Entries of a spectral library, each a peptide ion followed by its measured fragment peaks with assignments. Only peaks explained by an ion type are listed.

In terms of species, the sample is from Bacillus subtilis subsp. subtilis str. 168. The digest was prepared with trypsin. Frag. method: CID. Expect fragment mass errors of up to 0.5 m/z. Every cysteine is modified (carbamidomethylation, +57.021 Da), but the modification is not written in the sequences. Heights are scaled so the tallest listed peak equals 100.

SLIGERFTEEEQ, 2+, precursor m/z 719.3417
405.23	14 = y3
516.30	16 = y4-18
534.31	25 = y4
619.36	51 = y10(2+)
635.45	19 = y5
656.46	36 = b6
657.41	12 = b6+i
710.29	37 = prec-18(2+)
782.51	12 = y6
803.53	20 = b7
904.63	56 = b8
938.46	22 = y7
1033.66	94 = b9
1124.56	52 = y9
1162.68	69 = b10
1291.72	100 = b11
1292.72	18 = b11+i
Probability: 0.99

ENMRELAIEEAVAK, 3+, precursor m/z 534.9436
218.15	7 = y2
317.29	4 = y3
380.28	58 = y7(2+)
388.29	10 = y4
413.67	30 = b7-18(2+)
415.79	11 = y8(2+)
422.66	21 = b7(2+)
470.21	14 = b8-18(2+)
479.27	19 = b8(2+)
517.33	45 = y5
518.31	8 = y5+i
635.00	12 = b11-18(2+)
642.31	30 = b5-18
643.45	8 = b5-18+i
646.33	100 = y6
647.36	18 = y6+i
680.37	10 = y12(2+)
684.48	14 = b12-18(2+)
737.65	11 = y13(2+)
755.40	30 = b6-18
756.42	9 = b6-18+i
759.42	59 = y7
760.48	8 = y7+i
830.58	32 = y8
831.54	6 = y8+i
844.40	29 = b7
845.54	7 = b7+i
Probability: 0.99

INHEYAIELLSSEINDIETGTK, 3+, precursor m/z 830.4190
406.23	25 = y4
535.29	32 = y5
542.57	32 = b9(2+)
599.15	32 = b10(2+)
750.66	100 = b13(2+)
763.34	33 = y7
764.30	15 = y7+i
807.25	57 = b14(2+)
841.53	19 = b7
842.50	11 = b7+i
877.48	82 = y8
878.60	29 = y8+i
921.68	40 = b16(2+)
978.05	37 = b17(2+)
990.61	94 = y9
991.73	35 = y9+i
1042.78	76 = b18(2+)
1119.57	22 = y10
1172.00	26 = b21(2+)
Probability: 0.99

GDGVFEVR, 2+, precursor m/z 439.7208
157.13	2 = y1-18
173.05	8 = b2
274.18	4 = y2
301.12	10 = a4
311.07	22 = b4-18
329.10	22 = b4
353.72	3 = y6(2+)
403.21	9 = y3
430.86	30 = prec-18(2+)
458.24	2 = b5-18
476.36	4 = b5
550.33	100 = y4
551.30	18 = y4+i
649.40	3 = y5
704.41	2 = b7
706.44	6 = y6
Probability: 0.99

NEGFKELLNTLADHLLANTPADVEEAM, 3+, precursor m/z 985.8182
350.31	3 = y3
479.32	4 = y4
826.71	9 = b23(3+)
848.68	12 = b15(2+)
861.54	27 = y8
862.57	15 = y8+i
869.91	8 = b24(3+)
936.32	21 = b26(3+)
940.58	19 = b17(2+)
962.59	25 = y9
963.53	5 = y9+i
997.89	32 = b18(2+)
1048.38	100 = b19(2+)
1076.64	7 = y10
1132.40	24 = b21(2+)
1147.67	16 = y11
1148.64	5 = y11+i
1189.68	15 = b22(2+)
1230.61	19 = b23-18(2+) or b23-17(2+)
1239.52	52 = b23(2+)
1260.82	3 = y12
Probability: 0.98

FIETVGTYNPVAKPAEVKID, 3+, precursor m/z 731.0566
261.08	2 = b2
390.19	2 = b3
473.29	2 = b4-18
491.25	3 = b4
572.30	15 = b5-18
573.35	3 = b5-18+i
590.36	7 = b5
591.40	1 = b5+i
640.94	3 = y12(2+)
771.50	5 = y7
773.12	12 = y14(2+)
792.65	11 = y15-18(2+)
801.66	100 = y15(2+)
851.16	12 = y16(2+)
899.72	2 = y8
900.63	1 = y8+i
901.75	18 = y17(2+)
957.27	10 = y18-18(2+)
966.26	37 = y18(2+)
970.66	3 = y9
Probability: 0.99